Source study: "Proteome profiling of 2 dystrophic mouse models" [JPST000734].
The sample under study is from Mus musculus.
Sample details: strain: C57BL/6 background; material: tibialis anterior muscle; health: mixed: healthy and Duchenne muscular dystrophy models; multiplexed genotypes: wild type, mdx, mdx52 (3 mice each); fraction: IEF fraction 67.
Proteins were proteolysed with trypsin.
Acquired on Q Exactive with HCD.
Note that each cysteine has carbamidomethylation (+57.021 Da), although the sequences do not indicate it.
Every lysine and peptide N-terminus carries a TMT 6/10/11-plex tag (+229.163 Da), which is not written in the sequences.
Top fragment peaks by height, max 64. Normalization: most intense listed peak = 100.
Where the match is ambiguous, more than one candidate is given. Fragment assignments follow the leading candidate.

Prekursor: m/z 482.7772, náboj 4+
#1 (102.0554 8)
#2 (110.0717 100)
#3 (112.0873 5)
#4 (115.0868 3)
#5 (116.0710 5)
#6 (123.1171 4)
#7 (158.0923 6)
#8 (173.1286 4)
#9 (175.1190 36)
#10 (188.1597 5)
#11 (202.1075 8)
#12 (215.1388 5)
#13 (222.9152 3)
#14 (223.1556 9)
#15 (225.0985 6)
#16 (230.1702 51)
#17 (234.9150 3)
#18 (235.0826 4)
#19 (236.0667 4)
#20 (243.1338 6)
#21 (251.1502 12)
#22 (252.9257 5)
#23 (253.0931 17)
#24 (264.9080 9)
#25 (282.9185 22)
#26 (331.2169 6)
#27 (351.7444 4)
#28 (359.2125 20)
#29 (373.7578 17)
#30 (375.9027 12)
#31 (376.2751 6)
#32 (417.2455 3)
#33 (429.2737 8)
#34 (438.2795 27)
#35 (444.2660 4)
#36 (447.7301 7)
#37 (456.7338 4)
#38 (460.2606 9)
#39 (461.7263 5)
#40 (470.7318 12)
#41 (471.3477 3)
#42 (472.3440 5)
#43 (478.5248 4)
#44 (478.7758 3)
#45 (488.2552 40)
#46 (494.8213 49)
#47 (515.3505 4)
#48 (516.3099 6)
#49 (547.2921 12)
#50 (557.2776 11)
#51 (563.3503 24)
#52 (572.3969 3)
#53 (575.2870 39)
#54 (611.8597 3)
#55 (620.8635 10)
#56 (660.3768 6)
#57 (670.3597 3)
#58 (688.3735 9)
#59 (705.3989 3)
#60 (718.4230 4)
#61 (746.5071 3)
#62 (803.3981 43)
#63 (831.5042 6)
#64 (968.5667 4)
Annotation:
102.06 immonium E
110.07 immonium H
112.09 immonium R-17
158.09 y1-17
175.12 y1
215.14 internal TL
223.16 internal HL-28
225.10 internal DH-28
230.17 tag ion
243.13 internal LE
251.15 internal HL
253.09 internal DH
331.22 a1
359.21 b1
373.76 y4^2
375.90 y7^3
429.27 y5-18^2
438.28 y5^2
460.26 a2
461.73 b6-18^2
470.73 b6^2
471.35 internal LK
478.52 precursor-17^4
478.78 precursor-17^4 iso1
488.26 b2
494.82 y6^2
515.35 y2-17
547.29 a3
557.28 b3-18
563.35 y7^2
572.40 internal TLK
575.29 b3
611.86 y8-18^2
620.86 y8^2
660.38 a4
670.36 b4-18
688.37 b4
746.51 y4
803.40 b5
Best match: EESLDHLETLKR
Probability correct: 99%
Modifications: only the fixed ones
Matched intensity: 83%
Bonds covered: 9 of 11
Neutral mass: 1927.080 Da